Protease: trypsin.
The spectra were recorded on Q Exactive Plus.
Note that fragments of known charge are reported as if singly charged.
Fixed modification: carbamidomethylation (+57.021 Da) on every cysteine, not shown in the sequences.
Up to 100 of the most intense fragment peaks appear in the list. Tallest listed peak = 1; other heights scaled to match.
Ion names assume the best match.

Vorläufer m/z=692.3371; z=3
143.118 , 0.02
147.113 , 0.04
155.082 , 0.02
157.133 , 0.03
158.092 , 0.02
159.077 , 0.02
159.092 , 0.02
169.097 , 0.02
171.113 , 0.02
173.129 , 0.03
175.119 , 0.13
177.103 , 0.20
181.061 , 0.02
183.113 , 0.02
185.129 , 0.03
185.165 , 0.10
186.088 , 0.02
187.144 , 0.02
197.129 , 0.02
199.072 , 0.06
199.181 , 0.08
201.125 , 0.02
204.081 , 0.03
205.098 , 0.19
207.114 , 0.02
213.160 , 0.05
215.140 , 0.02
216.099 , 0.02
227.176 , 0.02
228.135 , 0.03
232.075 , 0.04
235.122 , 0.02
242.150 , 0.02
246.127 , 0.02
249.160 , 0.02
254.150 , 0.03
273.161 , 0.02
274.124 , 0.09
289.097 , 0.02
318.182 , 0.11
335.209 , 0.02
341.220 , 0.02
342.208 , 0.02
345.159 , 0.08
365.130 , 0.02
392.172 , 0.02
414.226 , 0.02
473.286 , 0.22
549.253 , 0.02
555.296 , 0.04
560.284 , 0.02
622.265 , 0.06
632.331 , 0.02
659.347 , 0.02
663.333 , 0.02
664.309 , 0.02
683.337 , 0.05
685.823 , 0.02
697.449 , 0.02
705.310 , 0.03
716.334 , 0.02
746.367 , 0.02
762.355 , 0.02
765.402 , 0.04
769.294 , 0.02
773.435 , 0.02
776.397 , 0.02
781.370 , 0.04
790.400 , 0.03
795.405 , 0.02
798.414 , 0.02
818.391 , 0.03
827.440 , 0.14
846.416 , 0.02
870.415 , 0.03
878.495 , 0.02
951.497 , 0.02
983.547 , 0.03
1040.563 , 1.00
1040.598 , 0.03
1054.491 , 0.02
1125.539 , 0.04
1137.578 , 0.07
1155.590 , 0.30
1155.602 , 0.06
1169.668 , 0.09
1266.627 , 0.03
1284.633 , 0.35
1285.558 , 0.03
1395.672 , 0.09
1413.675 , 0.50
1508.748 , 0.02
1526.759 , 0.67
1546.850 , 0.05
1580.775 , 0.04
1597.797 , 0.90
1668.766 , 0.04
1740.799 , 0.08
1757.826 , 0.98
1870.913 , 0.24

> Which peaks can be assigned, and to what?
y1 +R = 175.119 | y5 = 473.286 | y7 +AD = 659.347 | y9 +PA = 827.440 | y9(2+) = 414.226 | y10 +R = 983.547 | y11 +G = 1040.563 | y12 +N(deam) = 1155.590 | y13 +E = 1284.633 | y14 +E = 1413.675 | y15 +L = 1526.759 | y16 +A = 1597.797 | y17 +C = 1757.826 | y18 +L = 1870.913 | b2 +GF = 205.098 | b3 +L = 318.182 | b5 +CA = 549.253 | y1-NH3 = 158.092 | y12-H2O = 1137.578 | y13-H2O = 1266.627 | y14-H2O = 1395.672 | y15-H2O = 1508.748 | y16-NH3 = 1580.775 | y16-H2O(2+) = 790.400 | y17-NH3 = 1740.799 | y17-H2O(2+) = 870.415 | b12-H2O(2+) = 664.309 | a2 = 177.103 | internal-GI-CO = 143.118 | internal-AL-CO = 157.133 | internal-PA = 169.097 | internal-GI = 171.113 | internal-AL = 185.129 | internal-CA-CO = 204.081 | internal-GGI = 228.135 | internal-CA = 232.075 | internal-GIA = 242.150 | internal-LC-CO = 246.127 | internal-LC = 274.124 | internal-LCA = 345.159

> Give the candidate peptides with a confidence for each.
GFLCALEEN(deam)GRPAADGGIAR
Match probability: 98%